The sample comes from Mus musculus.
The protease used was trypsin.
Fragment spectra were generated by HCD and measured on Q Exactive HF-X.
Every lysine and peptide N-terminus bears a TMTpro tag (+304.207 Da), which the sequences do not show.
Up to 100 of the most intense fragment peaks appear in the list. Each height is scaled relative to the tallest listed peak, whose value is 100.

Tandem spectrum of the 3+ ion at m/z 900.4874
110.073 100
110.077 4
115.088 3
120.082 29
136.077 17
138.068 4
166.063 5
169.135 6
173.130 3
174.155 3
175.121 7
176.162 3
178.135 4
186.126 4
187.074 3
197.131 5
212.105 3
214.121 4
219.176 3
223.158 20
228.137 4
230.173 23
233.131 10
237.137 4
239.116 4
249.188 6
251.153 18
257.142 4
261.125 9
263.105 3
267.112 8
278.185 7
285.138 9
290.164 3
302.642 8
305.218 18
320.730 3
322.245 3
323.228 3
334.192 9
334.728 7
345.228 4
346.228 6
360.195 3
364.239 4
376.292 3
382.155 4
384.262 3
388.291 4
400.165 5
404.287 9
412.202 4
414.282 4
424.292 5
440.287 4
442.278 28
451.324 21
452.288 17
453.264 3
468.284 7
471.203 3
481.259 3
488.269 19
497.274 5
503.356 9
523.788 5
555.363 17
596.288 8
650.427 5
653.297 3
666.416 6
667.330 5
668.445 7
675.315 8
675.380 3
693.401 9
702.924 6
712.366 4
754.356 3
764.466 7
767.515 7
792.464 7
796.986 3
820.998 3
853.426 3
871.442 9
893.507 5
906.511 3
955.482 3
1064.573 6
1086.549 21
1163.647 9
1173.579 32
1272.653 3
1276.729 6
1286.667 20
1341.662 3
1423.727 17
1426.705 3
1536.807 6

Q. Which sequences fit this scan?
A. FPGSVNSAVLHLSPYVNYQFR (prob. 99%)

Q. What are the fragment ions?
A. 175.121 -> y1, 1086.549 -> y8, 1173.579 -> y9, 1286.667 -> y10, 1423.727 -> y11, 712.366 -> y11^2+, 1536.807 -> y12, 452.288 -> b1, 693.401 -> b4, 792.464 -> b5, 906.511 -> b6, 1064.573 -> b8, 1163.647 -> b9, 1276.729 -> b10, 596.288 -> y4-NH3, 675.380 -> b4-H2O, 424.292 -> a1, 764.466 -> a5, 360.195 -> int. PYV, 364.239 -> int. LHL, 110.073 -> immonium H, 120.082 -> immonium F, 136.077 -> immonium Y, 305.218 -> cleaved tag

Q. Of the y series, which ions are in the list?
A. y1, y8, y9, y10, y11 and y12.

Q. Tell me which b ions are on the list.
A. b1, b4, b5, b6, b8, b9 and b10.